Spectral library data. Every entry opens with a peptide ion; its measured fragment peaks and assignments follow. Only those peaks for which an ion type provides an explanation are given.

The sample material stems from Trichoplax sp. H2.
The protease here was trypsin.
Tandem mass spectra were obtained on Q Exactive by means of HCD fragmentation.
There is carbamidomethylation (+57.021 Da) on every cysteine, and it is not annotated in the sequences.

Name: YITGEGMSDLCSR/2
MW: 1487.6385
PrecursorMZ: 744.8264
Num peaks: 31
131.081 11 int TG-CO
133.043 3 immonium C(cam)
136.075 73 immonium Y
159.076 12 int TG
175.119 6 y1
187.071 3 int GE
187.143 3 int IT-CO
215.138 8 int IT
220.075 2 int CS-CO
244.093 2 int GEG
248.069 7 int CS
249.159 100 a2
262.150 4 y2
270.108 2 int TGE-H2O
277.154 32 b2
288.118 12 int TGE
378.199 8 b3
422.179 11 y3
535.264 19 y4
597.746 3 y11-H2O(2+)
606.750 6 y11(2+)
650.287 11 y5
737.321 30 y6
839.361 2 b8
868.363 9 y7
925.386 50 y8
1049.460 3 b10-H2O
1054.422 9 y9
1111.448 29 y10
1194.481 3 y11-H2O
1212.494 60 y11
Reliability: high, 99%

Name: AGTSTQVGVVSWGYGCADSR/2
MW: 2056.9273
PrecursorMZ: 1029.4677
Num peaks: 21
175.119 10 y1
230.114 7 b3
262.151 98 y2
299.135 9 b4-H2O
317.146 10 b4
377.179 10 y3
528.242 9 b6-H2O
546.256 11 b6
627.309 13 b7-H2O
665.265 30 y6
684.333 7 b8-H2O
783.394 7 b9-H2O
801.407 13 b9
828.318 11 y7
885.348 48 y8
1071.433 32 y9
1158.459 82 y10
1257.531 75 y11
1356.593 13 y12
1413.622 100 y13
1512.702 10 y14
Reliability: high, 99%

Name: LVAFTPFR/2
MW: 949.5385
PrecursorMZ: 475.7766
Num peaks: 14
70.066 17 immonium P
72.081 33 immonium V
74.060 2 immonium T
86.097 100 immonium L/I
120.081 38 immonium F
175.120 8 y1
185.164 57 a2
213.159 24 b2
284.195 3 b3
402.211 2 y3-NH3
419.239 6 y3
520.287 3 y4
667.354 6 y5
738.394 23 y6
Reliability: high, 98%

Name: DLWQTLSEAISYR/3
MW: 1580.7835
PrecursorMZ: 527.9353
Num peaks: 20
136.075 12 immonium Y
159.091 91 immonium W
175.118 46 y1
189.086 11 int SE-CO
199.070 10 int SE-H2O
201.122 95 a2
217.081 9 int SE
229.116 14 b2
315.143 24 int WQ
338.179 10 y2
398.180 7 int WQT-H2O
408.188 8 y3-NH3
415.193 10 b3
416.188 7 int WQT
425.210 100 y3
538.295 73 y4
609.329 76 y5
644.303 6 b5
738.368 10 y6
825.404 51 y7
Reliability: high, 99%

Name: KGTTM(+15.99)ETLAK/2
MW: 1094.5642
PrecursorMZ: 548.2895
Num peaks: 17
84.081 88 immonium K-NH3
86.097 27 immonium L/I
101.108 4 a1
129.102 100 y1-H2O
130.087 27 y1-NH3
147.113 47 y1
186.124 3 b2
200.139 5 y2-H2O
218.150 22 y2
331.234 3 y3
374.167 3 b7-H2O(2+)
432.280 4 y4
516.288 46 parent-CH4SO(2+)
539.281 4 parent-H2O(2+)
878.422 6 b8
949.460 3 b9
967.470 4 y9
Reliability: high, 99%